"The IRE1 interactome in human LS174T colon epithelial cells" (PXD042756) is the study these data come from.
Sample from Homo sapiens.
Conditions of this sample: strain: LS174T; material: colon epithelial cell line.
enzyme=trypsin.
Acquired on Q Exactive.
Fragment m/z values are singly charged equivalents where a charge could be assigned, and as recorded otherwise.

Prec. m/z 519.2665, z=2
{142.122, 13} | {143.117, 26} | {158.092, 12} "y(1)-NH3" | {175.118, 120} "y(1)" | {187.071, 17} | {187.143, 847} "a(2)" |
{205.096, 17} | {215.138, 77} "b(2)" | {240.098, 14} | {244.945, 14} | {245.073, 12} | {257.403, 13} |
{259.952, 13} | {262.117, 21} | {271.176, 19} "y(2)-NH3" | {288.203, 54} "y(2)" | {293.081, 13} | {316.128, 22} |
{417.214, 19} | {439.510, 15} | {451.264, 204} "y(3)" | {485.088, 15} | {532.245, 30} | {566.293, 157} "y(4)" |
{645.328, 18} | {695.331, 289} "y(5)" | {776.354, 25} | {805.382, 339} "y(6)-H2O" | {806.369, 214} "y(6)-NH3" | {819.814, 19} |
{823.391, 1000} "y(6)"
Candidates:
#1 TIQEDYLR 0.99
Formula: C45H72N12O16
Bonds covered: 6 of 7
Peptide ends: one end was not made by the enzyme
Order not shown by the fragments: T1-I2